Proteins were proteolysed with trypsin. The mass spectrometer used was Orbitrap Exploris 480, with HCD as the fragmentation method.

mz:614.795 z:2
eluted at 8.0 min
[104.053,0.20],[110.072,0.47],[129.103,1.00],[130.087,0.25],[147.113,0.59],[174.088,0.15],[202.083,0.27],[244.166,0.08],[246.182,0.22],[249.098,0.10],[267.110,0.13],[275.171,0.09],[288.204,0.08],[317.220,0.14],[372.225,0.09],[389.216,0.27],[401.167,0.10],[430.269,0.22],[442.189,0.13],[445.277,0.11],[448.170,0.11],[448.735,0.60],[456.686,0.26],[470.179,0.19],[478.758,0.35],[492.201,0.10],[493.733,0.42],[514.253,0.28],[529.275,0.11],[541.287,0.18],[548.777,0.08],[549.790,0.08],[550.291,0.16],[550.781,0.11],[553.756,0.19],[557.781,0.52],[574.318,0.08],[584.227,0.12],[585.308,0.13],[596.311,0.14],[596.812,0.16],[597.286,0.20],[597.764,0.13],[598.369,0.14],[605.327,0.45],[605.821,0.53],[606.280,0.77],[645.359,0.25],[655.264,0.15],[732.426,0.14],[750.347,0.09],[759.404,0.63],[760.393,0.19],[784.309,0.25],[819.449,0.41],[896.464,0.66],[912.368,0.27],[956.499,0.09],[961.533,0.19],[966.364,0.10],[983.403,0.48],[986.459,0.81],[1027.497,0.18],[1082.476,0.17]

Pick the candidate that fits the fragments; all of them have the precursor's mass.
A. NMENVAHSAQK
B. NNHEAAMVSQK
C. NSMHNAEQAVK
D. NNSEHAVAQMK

Pick C, NSMHNAEQAVK. Matched b and y fragment ions: 4 for A, 3 for B, 21 for C and 2 for D.

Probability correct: 0.99
Ion assignments:
129.103 y1-H2O
606.280 p-NH3 2+
896.464 y8
759.404 y7
448.735 y8 2+
147.113 y1
983.403 b9
110.072 imm(H)
514.253 y9 2+
912.368 b8
202.083 b2
456.686 b8 2+
130.087 y1-NH3
645.359 y6
784.309 b7
246.182 y2
104.053 imm(M)
470.179 b4
1027.497 y9
1082.476 b10
174.088 a2
655.264 b6
317.220 y3
442.189 a4
584.227 b5
445.277 y4
448.170 b8-NH3 2+
492.201 b9 2+
966.364 b9-NH3
574.318 y5